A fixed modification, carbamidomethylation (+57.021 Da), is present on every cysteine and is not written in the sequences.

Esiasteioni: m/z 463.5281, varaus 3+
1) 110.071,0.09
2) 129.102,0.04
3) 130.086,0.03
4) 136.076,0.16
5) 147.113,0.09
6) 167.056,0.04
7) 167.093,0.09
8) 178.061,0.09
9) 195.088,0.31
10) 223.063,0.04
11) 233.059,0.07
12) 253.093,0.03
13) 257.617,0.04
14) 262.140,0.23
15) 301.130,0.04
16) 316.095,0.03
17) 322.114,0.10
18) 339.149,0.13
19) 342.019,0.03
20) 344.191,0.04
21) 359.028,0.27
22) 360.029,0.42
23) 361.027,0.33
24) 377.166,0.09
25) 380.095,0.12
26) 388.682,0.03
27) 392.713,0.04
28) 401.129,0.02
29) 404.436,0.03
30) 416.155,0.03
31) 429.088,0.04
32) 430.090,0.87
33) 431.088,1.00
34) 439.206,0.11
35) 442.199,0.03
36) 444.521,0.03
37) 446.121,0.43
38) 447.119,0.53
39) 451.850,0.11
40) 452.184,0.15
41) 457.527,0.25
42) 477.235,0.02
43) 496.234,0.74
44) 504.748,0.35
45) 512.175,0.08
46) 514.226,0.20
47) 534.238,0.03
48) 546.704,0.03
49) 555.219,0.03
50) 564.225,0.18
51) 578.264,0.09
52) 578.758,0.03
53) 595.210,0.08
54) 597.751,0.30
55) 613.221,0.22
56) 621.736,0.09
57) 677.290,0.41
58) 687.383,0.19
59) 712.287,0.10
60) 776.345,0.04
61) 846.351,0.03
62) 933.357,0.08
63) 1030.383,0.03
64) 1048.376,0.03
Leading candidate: GHSDDTVYHDDK
Probability: 99%
Backbone bonds with an ion: 9 of 11
From protein: Leucine-rich repeat flightless-interacting protein 1 (LRRFIP1, Q32MZ4)
Protein positions: 444-455
Species: Homo sapiens
Order not shown by the fragments: S3-D5
Fragment assignments: 110.071 [imm(H)] | 129.102 [y(1)-H2O+] | 130.086 [y(1)-NH3+] | 136.076 [imm(Y)] | 147.113 [y(1)+] | 167.093 [a(2)+] | 195.088 [b(2)+] | 257.617 [y(4)++] | 262.140 [y(2)+] | 339.149 [y(5)++] | 377.166 [y(3)+] | 388.682 [y(6)++] | 416.155 [internal-YHD] | 439.206 [y(7)++] | 444.521 [y(11)+++] | 457.527 [precursor-H2O+++] | 512.175 [b(5)+] | 514.226 [y(4)+] | 555.219 [b(10)-H2O++] | 564.225 [b(10)++] | 595.210 [b(6)-H2O+] | 597.751 [y(10)++] | 613.221 [b(6)+] | 621.736 [b(11)++] | 677.290 [y(5)+] | 712.287 [b(7)+]

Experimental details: The biological source of the sample is Homo sapiens. Ions fragmented via HCD.